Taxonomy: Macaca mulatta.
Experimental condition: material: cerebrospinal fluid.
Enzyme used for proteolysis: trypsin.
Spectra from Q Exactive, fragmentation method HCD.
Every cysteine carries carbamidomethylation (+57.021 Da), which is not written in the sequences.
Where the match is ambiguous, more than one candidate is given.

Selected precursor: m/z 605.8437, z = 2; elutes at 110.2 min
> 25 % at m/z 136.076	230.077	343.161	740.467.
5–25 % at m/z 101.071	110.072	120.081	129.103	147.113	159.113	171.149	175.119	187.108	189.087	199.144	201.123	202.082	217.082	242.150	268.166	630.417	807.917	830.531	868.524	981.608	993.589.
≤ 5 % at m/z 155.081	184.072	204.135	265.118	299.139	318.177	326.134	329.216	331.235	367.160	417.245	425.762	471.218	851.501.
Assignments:
| m/z | ion |
|---|---|
| 740.467 | y6 |
| 230.077 | b2 |
| 343.161 | b3 |
| 868.524 | y7 |
| 175.119 | y1 |
| 242.150 | internal LQ |
| 202.082 | a2 |
| 981.608 | y8 |
| 101.071 | imm. Q |
| 417.245 | y3 |
| 851.501 | y7-NH3 |
| 471.218 | b4 |
| 425.762 | y7-H2O²⁺ |
| 326.134 | b3-NH3 |
ID: NDLQPLLIER - 0.99
Calculated monoisotopic mass: 1209.6717 Da; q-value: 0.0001; From protein: Glutaminyl-peptide cyclotransferase (QPCT, G7N9U7); Position in protein: 68-77; Protein's organism: Macaca mulatta; Neutral mass: 1209.673 Da; Stretches of unproven order: N1-D2, P5-L7, I8-E9